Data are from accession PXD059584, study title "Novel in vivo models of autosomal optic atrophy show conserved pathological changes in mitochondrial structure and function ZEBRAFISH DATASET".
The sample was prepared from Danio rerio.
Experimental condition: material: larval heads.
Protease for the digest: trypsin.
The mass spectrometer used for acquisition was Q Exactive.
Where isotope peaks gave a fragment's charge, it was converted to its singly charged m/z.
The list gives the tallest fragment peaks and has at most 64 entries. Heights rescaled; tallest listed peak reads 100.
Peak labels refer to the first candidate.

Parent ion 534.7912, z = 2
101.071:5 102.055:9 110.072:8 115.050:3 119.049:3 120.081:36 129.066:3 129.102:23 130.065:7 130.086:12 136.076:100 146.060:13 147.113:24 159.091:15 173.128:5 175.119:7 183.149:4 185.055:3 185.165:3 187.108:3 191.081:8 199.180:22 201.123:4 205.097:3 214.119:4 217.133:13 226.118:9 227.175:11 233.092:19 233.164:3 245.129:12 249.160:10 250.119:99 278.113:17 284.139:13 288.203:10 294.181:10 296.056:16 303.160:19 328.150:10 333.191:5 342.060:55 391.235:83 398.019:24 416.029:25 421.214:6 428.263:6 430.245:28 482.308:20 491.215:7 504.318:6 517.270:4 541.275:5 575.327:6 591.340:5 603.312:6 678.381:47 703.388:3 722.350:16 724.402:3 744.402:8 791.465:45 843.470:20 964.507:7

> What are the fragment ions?
m/z 120.081: imm F
m/z 129.102: y1-H2O
m/z 130.086: y1-NH3
m/z 136.076: imm Y
m/z 147.113: y1
m/z 173.128: internal LS-CO
m/z 201.123: internal LS
m/z 217.133: internal PF-CO
m/z 245.129: internal PF
m/z 250.119: a2
m/z 278.113: b2
m/z 294.181: y2
m/z 391.235: y3
m/z 504.318: y4
m/z 678.381: y6
m/z 791.465: y7

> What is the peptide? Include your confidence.
NYLSSLPFK (confidence 99%)